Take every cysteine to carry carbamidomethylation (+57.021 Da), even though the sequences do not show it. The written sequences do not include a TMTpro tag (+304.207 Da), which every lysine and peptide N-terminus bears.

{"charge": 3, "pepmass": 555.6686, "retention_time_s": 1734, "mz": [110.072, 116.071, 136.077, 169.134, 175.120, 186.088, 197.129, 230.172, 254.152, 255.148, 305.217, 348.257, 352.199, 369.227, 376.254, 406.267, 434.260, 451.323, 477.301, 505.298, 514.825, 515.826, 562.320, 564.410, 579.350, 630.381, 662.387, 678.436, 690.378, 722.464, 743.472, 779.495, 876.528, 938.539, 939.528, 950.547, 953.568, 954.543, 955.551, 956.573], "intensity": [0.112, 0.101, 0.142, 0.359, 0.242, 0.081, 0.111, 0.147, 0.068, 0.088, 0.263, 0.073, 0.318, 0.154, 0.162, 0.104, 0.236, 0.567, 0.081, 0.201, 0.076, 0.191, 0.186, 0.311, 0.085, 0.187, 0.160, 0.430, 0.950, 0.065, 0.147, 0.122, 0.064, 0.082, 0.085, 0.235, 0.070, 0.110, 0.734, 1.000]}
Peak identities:
451.323,y1
564.410,y2
779.495,y5
376.254,b1
505.298,b2
562.320,b3
690.378,b4
348.257,a1
477.301,a2
662.387,a4
254.152,int(PVG)
305.217,tag ion
Peptide: AEGQPVGSALK [firm]
Mass error: +5.1 ppm
Backbone bonds with an ion: 7 of 10
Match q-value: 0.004
Source protein: Leucine-rich PPR motif-containing protein, mitochondrial (Lrpprc, Q6PB66)
Protein positions: 672-682
Taxon: Mus musculus
Neutral mass: 1663.984 Da

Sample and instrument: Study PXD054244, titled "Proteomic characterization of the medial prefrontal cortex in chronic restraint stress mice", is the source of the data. The sample derives from Mus musculus. Experimental condition: material: medial prefrontal cortex. Proteins were subjected to digestion with trypsin. MS instrument: Orbitrap Fusion Lumos.